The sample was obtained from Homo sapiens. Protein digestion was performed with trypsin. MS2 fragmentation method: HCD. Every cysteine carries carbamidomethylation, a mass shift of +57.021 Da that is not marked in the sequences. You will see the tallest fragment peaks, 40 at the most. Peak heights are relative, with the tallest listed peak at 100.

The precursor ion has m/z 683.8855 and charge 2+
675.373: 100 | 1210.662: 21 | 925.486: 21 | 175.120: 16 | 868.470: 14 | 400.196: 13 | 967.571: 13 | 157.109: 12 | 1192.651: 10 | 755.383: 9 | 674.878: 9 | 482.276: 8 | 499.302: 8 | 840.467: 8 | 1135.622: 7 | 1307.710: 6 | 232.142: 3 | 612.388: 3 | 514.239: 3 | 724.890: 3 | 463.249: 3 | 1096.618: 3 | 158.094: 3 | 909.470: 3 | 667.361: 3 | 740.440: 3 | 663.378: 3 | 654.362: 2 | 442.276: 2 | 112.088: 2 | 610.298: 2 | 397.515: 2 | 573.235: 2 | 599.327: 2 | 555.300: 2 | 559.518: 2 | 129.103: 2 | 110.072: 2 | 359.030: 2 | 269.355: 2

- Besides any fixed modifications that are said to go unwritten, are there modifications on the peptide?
  No, none to report.

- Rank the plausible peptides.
  RNENLQLGPLGR
Reliability: 99%

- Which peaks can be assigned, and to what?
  {"parent-NH3++": 675.373, "y(11)": 1210.662, "b(8)": 925.486, "y(1)": 175.120, "b(7)": 868.470, "b(3)": 400.196, "y(9)": 967.571, "y(1)-H2O": 157.109, "b(11)": 1192.651, "b(6)": 755.383, "parent-H2O++": 674.878, "y(5)-NH3": 482.276, "y(5)": 499.302, "b(10)": 1135.622, "y(2)": 232.142, "y(6)": 612.388, "b(4)": 514.239, "b(8)++": 463.249, "y(10)": 1096.618, "y(1)-NH3": 158.094, "y(7)": 740.440, "y(4)": 442.276, "R-NH3 immonium": 112.088, "b(5)-NH3": 610.298}

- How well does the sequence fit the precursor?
  The theoretical value, m/z 683.8811, yields a relative error of +6.4 ppm.